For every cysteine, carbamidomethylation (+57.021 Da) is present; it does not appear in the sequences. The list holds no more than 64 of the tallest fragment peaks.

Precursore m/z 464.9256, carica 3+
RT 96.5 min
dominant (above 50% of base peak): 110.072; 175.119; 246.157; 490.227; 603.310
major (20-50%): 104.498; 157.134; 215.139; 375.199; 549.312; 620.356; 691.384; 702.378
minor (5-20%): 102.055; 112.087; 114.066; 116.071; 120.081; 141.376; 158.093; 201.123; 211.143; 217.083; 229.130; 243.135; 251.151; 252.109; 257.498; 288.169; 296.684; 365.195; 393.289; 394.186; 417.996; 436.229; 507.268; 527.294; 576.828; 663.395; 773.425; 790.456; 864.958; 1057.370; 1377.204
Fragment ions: 175.12 y1; 246.16 y2; 375.20 y3; 490.23 y4; 603.31 y5; 702.38 y6; 549.31 b5; 620.36 b6; 691.38 b7; 790.46 b8; 158.09 y1-17; 229.13 y2-17; 157.13 a2; 663.40 a7; 251.15 LH internal; 252.11 HN internal; 365.20 LHN internal; 394.19 HNAA internal; 436.23 LHNA internal; 102.06 imm E; 110.07 imm H; 112.09 imm R-17
What it could be:
* ALLHNAAVIDEAR (99%)
Modified residues: none
Theoretical neutral mass: 1391.7521 Da
Matched intensity: 71%
Backbone bonds with an ion: 8 of 12
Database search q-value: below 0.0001
Taxon: Bordetella bronchiseptica
Order taken from the database: A1-N5

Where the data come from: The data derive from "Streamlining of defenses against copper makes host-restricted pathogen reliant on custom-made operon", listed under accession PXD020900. Species sampled: Bordetella bronchiseptica. enzyme=trypsin. Tandem mass spectra were obtained on Q Exactive.